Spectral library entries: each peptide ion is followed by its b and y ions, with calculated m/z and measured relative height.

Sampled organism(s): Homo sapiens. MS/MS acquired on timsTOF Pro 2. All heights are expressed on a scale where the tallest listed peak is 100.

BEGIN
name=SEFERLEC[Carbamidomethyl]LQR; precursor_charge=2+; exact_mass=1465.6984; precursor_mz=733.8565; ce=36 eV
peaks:
364.15(15%) <b3>
416.26(89%) <y3>
576.29(100%) <y4>
649.29(46%) <b5>
705.33(35%) <y5>
762.38(62%) <b6>
818.42(69%) <y6>
891.42(28%) <b7>
1164.54(35%) <b9>
1292.59(73%) <b10>
END

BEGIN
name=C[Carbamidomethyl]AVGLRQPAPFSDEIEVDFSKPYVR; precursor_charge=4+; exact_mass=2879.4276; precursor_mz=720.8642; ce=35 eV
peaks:
232.08(30%) <b2>
331.14(19%) <b3>
388.16(33%) <b4>
393.21(30%) <b7(2+)>
437.25(25%) <y3>
441.73(35%) <b8(2+)>
448.75(24%) <y7(2+)>
477.25(56%) <b9(2+)>
506.27(13%) <y8(2+)>
525.78(27%) <b10(2+)>
534.30(55%) <y4>
555.80(18%) <y9(2+)>
620.32(16%) <y10(2+)>
642.83(28%) <b12(2+)>
657.35(14%) <b6>
662.40(27%) <y5>
700.34(13%) <b13(2+)>
741.39(37%) <y12(2+)>
749.43(33%) <y6>
764.86(15%) <b14(2+)>
785.41(42%) <b7>
821.41(7%) <b15(2+)>
842.41(16%) <y14(2+)>
882.46(41%) <b8>
885.93(15%) <b16(2+)>
896.50(47%) <y7>
915.95(7%) <y15(2+)>
935.46(17%) <b17(2+)>
953.50(20%) <b9>
964.48(100%) <y16(2+)>
999.99(13%) <y17(2+)>
1011.53(28%) <y8>
1050.55(6%) <b10>
1110.59(14%) <y9>
1112.55(28%) <y19(2+)>
1197.62(24%) <b11>
1239.64(25%) <y10>
1352.72(15%) <y11>
1481.76(27%) <y12>
END

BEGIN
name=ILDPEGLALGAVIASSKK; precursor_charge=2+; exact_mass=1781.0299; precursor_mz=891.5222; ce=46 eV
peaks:
227.18(20%) <b2>
275.21(34%) <y2>
342.20(100%) <b3>
362.24(49%) <y3>
449.27(38%) <y4>
520.31(8%) <y5>
568.30(24%) <b5>
625.32(31%) <b6>
633.39(30%) <y6>
732.46(18%) <y7>
738.40(42%) <b7>
803.50(21%) <y8>
809.44(42%) <b8>
860.52(39%) <y9>
922.52(60%) <b9>
973.60(25%) <y10>
1044.64(44%) <y11>
1149.65(19%) <b12>
1157.73(8%) <y12>
1214.75(19%) <y13>
1333.77(23%) <b14>
1343.79(10%) <y14>
1420.80(19%) <b15>
1440.84(8%) <y15>
1555.87(35%) <y16>
END

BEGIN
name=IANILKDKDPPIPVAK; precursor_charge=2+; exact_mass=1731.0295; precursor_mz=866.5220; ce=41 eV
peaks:
218.15(41%) <y2>
299.17(53%) <b3>
412.26(50%) <b4>
414.27(85%) <y4>
525.34(10%) <b5>
527.36(22%) <y5>
624.41(56%) <y6>
653.43(20%) <b6>
721.46(100%) <y7>
768.46(32%) <b7>
836.49(9%) <y8>
896.56(26%) <b8>
964.58(9%) <y9>
1011.58(44%) <b9>
1079.61(35%) <y10>
1205.69(42%) <b11>
1207.70(55%) <y11>
1318.77(22%) <b12>
1320.79(22%) <y12>
END

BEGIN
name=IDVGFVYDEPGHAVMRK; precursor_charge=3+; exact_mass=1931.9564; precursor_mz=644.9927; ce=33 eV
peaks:
229.12(22%) <b2>
385.21(21%) <b4>
448.25(100%) <y8(2+)>
512.77(52%) <y9(2+)>
570.28(12%) <y10(2+)>
604.36(50%) <y5>
651.82(56%) <y11(2+)>
701.35(9%) <y12(2+)>
741.42(22%) <y6>
798.44(23%) <y7>
895.49(10%) <y8>
910.44(21%) <y16(2+)>
1139.56(41%) <y10>
END

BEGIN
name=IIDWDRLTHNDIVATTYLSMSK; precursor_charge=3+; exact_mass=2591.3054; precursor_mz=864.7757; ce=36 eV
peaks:
342.20(33%) <b3>
365.19(15%) <y3>
452.22(15%) <y4>
456.75(32%) <b7(2+)>
528.28(13%) <b4>
565.30(26%) <y5>
575.80(9%) <b9(2+)>
607.33(11%) <y11(2+)>
632.83(22%) <b10(2+)>
643.31(13%) <b5>
690.34(100%) <b11(2+)>
728.36(19%) <y6>
746.88(27%) <b12(2+)>
790.39(18%) <y14(2+)>
796.41(17%) <b13(2+)>
829.41(23%) <y7>
831.93(15%) <b14(2+)>
882.46(16%) <b15(2+)>
912.49(18%) <b7>
930.46(20%) <y8>
932.98(15%) <b16(2+)>
975.51(20%) <y17(2+)>
1001.50(5%) <y9>
1013.54(9%) <b8>
1014.51(11%) <b17(2+)>
1033.02(19%) <y18(2+)>
1071.05(5%) <b18(2+)>
1100.57(11%) <y10>
1114.57(20%) <b19(2+)>
1126.06(24%) <y19(2+)>
1150.60(10%) <b9>
1180.09(14%) <b20(2+)>
1183.58(10%) <y20(2+)>
1213.65(11%) <y11>
1223.61(31%) <b21(2+)>
1240.12(4%) <y21(2+)>
1328.68(4%) <y12>
1379.67(4%) <b11>
END

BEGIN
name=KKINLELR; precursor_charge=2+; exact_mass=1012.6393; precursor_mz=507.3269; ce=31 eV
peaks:
257.20(27%) <b2>
288.20(40%) <y2>
370.28(40%) <b3>
417.25(13%) <y3>
530.33(24%) <y4>
644.37(88%) <y5>
757.46(100%) <y6>
885.55(48%) <y7>
END

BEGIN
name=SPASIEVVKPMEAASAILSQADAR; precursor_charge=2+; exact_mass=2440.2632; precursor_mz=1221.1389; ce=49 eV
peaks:
246.16(60%) <y2>
684.36(25%) <b7>
783.42(73%) <b8>
873.48(70%) <y8>
911.52(35%) <b9>
1031.55(50%) <y10>
1530.76(100%) <y15>
END

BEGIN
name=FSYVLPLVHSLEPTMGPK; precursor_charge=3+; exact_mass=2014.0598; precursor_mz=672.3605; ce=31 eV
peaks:
398.17(46%) <b3>
432.23(17%) <y4>
497.24(61%) <b4>
548.78(30%) <y10(2+)>
598.31(14%) <y11(2+)>
630.33(68%) <y6>
703.38(34%) <y13(2+)>
741.90(70%) <b13(2+)>
759.92(100%) <y14(2+)>
809.46(15%) <y15(2+)>
890.99(92%) <y16(2+)>
934.50(34%) <y17(2+)>
959.49(32%) <y9>
1096.55(32%) <y10>
1195.61(14%) <y11>
1308.70(15%) <y12>
1405.75(44%) <y13>
END

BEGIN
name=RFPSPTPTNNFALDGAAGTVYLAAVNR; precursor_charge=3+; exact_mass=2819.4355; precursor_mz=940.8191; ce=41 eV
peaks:
289.16(23%) <y2>
304.18(10%) <b2>
388.23(31%) <y3>
459.27(23%) <y4>
488.26(46%) <b4>
530.30(23%) <y5>
556.78(39%) <b10(2+)>
585.31(11%) <b5>
630.31(37%) <b11(2+)>
643.39(12%) <y6>
665.83(21%) <b12(2+)>
686.36(28%) <b6>
722.37(88%) <b13(2+)>
779.89(28%) <b14(2+)>
781.42(30%) <y16(2+)>
806.45(12%) <y7>
808.40(21%) <b15(2+)>
843.92(62%) <b16(2+)>
879.43(23%) <b17(2+)>
905.52(28%) <y8>
907.94(37%) <b18(2+)>
958.47(26%) <b19(2+)>
1006.57(17%) <y9>
1008.00(53%) <b20(2+)>
1063.59(100%) <y10>
1112.55(38%) <b10>
1134.63(45%) <y11>
1146.08(23%) <b22(2+)>
1181.59(10%) <b23(2+)>
1205.66(10%) <y12>
1259.14(23%) <y25(2+)>
1259.62(39%) <b11>
1262.69(11%) <y13>
1330.65(29%) <b12>
1377.71(49%) <y14>
1490.80(26%) <y15>
1558.76(47%) <b14>
END

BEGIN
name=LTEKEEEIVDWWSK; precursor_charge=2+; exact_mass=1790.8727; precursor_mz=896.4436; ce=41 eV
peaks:
234.14(76%) <y2>
344.18(15%) <b3>
420.22(36%) <y3>
472.28(20%) <b4>
601.32(65%) <b5>
606.30(86%) <y4>
721.33(100%) <y5>
730.36(65%) <b6>
820.40(62%) <y6>
933.48(20%) <y7>
972.49(35%) <b8>
1062.53(18%) <y8>
1186.58(32%) <b10>
1191.57(61%) <y9>
1320.61(15%) <y10>
1372.66(36%) <b11>
1448.71(36%) <y11>
1645.77(17%) <b13>
END

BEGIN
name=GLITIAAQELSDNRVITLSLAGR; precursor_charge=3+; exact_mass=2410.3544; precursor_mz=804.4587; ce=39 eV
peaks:
284.20(46%) <b3>
303.18(20%) <y3>
385.24(67%) <b4>
416.26(10%) <y4>
498.33(12%) <b5>
503.29(11%) <y5>
543.34(60%) <y10(2+)>
569.37(10%) <b6>
600.36(79%) <y11(2+)>
640.40(41%) <b7>
657.88(50%) <y12(2+)>
701.39(41%) <y13(2+)>
717.43(34%) <y7>
757.94(48%) <y14(2+)>
768.46(45%) <b8>
822.46(28%) <y15(2+)>
830.51(42%) <y8>
886.49(21%) <y16(2+)>
922.01(56%) <y17(2+)>
929.58(10%) <y9>
957.52(86%) <y18(2+)>
1014.07(78%) <y19(2+)>
1064.59(100%) <y20(2+)>
END

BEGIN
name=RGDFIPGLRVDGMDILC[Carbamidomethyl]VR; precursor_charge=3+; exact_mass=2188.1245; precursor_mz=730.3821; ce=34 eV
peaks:
329.16(76%) <b3>
476.23(10%) <b4>
506.79(77%) <b9(2+)>
547.30(45%) <y4>
589.31(11%) <b5>
613.84(100%) <b11(2+)>
660.39(22%) <y5>
686.36(11%) <b6>
743.38(49%) <b7>
765.38(47%) <b14(2+)>
821.92(10%) <b15(2+)>
878.46(32%) <b16(2+)>
930.99(82%) <y16(2+)>
963.48(11%) <y8>
1008.01(23%) <b18(2+)>
1177.57(52%) <y10>
END

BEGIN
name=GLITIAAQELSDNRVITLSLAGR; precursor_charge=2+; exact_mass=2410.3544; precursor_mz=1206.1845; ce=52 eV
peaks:
416.26(83%) <y4>
503.29(70%) <y5>
768.46(100%) <b8>
1010.59(19%) <b10>
1199.72(19%) <y11>
1514.86(85%) <y14>
END